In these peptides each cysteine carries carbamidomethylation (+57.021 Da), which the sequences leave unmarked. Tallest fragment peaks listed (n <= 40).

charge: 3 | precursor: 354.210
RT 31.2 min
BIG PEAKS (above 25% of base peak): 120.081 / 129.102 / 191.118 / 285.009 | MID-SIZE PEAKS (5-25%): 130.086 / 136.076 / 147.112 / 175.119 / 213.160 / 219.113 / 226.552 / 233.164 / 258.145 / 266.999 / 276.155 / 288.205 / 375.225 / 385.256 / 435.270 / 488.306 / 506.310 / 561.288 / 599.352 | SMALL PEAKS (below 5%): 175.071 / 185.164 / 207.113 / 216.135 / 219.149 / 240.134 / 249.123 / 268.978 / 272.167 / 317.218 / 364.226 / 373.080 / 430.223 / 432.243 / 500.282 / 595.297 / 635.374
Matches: {"VFSKVDPIR": "almost certain"}
Modifications: none | Elemental formula: C49H81N13O13 | Explained intensity: 30% | Bonds covered: 6 of 8 | Observed mass: 1059.608 Da | Residues the ladder does not order: V1-S3
Labelled peaks: 175.12 y1; 288.21 y2; 385.26 y3; 500.28 y4; 599.35 y5; 364.23 y6++; 272.17 b5-H2O++; 219.15 a2; 120.08 immonium F

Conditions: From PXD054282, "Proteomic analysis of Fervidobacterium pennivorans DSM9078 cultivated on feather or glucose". The sample under study is from Fervidobacterium pennivorans DSM 9078. Sample details: strain: DSM 9078; genome: CP003260. Peptides were produced with trypsin as the protease. Note that the instrument was Orbitrap Exploris 480.